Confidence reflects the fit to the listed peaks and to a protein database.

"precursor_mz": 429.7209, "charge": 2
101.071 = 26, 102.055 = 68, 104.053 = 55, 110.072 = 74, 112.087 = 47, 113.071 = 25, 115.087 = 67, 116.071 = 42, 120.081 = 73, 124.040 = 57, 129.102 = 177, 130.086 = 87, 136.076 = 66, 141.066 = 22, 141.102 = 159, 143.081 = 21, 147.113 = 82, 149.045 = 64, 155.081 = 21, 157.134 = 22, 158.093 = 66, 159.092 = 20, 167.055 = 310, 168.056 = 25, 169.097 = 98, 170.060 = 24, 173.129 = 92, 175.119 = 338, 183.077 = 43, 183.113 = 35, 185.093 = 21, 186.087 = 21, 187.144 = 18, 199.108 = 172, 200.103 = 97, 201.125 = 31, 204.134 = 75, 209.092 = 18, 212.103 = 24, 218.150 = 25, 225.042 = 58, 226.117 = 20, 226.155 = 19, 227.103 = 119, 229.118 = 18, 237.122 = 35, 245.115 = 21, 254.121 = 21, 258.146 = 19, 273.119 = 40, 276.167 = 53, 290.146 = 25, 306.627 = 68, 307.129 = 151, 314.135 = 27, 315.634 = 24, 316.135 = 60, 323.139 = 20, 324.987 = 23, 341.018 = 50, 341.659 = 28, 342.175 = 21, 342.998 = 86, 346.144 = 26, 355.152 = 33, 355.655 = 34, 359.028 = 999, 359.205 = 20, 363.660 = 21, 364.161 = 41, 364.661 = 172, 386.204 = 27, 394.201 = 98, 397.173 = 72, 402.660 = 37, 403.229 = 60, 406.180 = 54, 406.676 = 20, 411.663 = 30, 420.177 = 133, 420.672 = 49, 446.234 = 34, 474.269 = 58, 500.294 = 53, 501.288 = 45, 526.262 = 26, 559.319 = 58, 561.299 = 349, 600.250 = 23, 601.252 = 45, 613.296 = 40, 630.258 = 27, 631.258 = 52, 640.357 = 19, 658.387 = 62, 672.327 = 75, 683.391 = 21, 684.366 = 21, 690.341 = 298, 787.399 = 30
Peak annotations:
mz,ion
561.299,y5
175.119,y1
690.341,y6
141.102,a2
394.201,y7^2+
169.097,b2
672.327,y6-18
102.055,Imm-E
158.093,y1-17
403.229,y3
474.269,y4
112.087,Imm-R-17
273.119,y2-17
787.399,y7
314.135,PES internal
386.204,y3-17
290.146,y2
Shortlist:
1. APESALDR: 99%
Intensity explained: 26%
Bond coverage: 7 of 7
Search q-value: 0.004
Precursor neutral mass: 857.427 Da
Cleavage: one end was not made by the enzyme

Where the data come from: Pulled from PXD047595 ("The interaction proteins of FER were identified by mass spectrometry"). Material from Arabidopsis thaliana was analysed. Sample conditions: genotype: FER-GFP transgenic; treatment: FER-GFP pull-down. Protease: trypsin. Instrument and fragmentation method: Q Exactive Plus, HCD.